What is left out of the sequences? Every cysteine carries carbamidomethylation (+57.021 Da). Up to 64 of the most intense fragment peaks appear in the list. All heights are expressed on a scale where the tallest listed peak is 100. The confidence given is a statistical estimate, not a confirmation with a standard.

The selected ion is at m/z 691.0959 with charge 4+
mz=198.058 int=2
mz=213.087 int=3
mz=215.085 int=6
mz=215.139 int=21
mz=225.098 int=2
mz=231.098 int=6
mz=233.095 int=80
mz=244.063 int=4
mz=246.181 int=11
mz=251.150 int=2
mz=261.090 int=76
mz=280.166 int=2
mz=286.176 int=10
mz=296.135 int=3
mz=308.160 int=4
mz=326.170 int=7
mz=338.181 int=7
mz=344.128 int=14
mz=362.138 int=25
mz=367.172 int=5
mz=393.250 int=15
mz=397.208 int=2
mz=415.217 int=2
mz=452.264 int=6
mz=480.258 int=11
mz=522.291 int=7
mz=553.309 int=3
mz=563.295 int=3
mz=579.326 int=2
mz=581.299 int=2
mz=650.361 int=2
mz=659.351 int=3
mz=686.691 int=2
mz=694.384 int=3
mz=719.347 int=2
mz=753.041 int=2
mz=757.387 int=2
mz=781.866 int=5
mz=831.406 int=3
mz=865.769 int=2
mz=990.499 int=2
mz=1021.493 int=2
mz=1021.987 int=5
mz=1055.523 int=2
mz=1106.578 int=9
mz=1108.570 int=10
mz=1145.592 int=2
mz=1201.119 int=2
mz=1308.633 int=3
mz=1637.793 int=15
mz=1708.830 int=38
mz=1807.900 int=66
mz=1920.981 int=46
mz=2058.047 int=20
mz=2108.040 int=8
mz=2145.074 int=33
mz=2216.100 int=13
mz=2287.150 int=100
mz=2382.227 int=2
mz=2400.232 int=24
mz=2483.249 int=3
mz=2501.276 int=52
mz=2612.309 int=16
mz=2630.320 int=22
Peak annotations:
246.181  y2
393.250  y3
522.291  y4
659.351  y5
1106.578  y8
1308.633  y10
719.347  y11^2+
1637.793  y13
1708.830  y14
1807.900  y15
1920.981  y16
2058.047  y17
686.691  y17^3+
2145.074  y18
2216.100  y19
2287.150  y20
2400.232  y21
2501.276  y22
2630.320  y23
261.090  b2
362.138  b3
2382.227  y21-18
2483.249  y22-18
2612.309  y23-18
344.128  b3-18
233.095  a2
213.087  internal ET-18
215.139  internal TI
225.098  internal SH
231.098  internal ET
251.150  internal HL
286.176  internal TIA
296.135  internal ASH
338.181  internal SHL
367.172  internal AASH
415.217  internal ETIA
First choice: METIAASHLVASLESDRQYHEFVK
Estimated confidence: near certain
Not ruled out: none in contention
Mods: none; Chemical formula: C121H189N33O39S; Calculated mass: 2760.3541 Da; Bonds covered: 18 of 23; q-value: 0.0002; Order not fixed by the main ion series: S12-L13, S15-D16, R17-Y19, V23-K24

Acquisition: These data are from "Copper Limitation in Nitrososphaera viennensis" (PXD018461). The sample was sourced from Nitrososphaera viennensis EN76. Experimental condition: strain: EN76; material: cells; treatment: copper limitation (TETA chelator); time: 13 days; extract: TRIzol protein extract. Proteins were digested with trypsin. Instrument used: Q Exactive Plus. Charge deconvolution was applied to those fragments whose charge was readable.